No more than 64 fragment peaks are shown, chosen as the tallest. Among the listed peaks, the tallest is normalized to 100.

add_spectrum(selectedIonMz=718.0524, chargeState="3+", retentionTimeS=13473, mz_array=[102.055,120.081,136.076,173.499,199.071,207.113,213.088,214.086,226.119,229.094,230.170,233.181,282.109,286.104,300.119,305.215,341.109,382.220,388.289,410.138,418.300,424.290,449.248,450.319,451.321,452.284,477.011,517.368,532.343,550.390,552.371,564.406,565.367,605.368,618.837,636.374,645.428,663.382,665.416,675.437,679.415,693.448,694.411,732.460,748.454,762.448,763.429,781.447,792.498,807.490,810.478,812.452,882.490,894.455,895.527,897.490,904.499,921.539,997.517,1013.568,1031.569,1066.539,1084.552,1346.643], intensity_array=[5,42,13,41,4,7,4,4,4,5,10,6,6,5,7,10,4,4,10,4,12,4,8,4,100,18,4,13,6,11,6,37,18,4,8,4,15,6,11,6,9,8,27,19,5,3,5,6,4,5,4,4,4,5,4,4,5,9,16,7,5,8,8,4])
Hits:
1. (tmtpro)-FLESTDSFNNELK(tmtpro), probability 0.99
Modifications: a TMTpro tag on the N-terminus and a TMTpro tag on K13; Monoisotopic mass: 2151.1345 Da; Protein match: SWI/SNF-related matrix-associated actin-dependent regulator of chromatin subfamily E member 1 (Smarce1, O54941); Neutral mass: 2151.135 Da; Order not fixed by the main ion series: none
Peak annotations:
- immonium E, 102.06
- immonium F, 120.08
- NN internal, 229.09
- cleaved tag, 305.22
- a1, 424.29
- y1, 451.32
- b1, 452.28
- y2, 564.41
- b2, 565.37
- y3-H2O, 675.44
- y3, 693.45
- b3, 694.41
- b4-H2O, 763.43
- b4, 781.45
- y4, 807.49
- b5, 882.49
- y5, 921.54
- b6, 997.52
- b7-H2O, 1066.54
- b7, 1084.55

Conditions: Origin (species): Mus musculus. Digestion: trypsin. The measurements used Orbitrap Fusion as the mass spectrometer and HCD for fragmentation.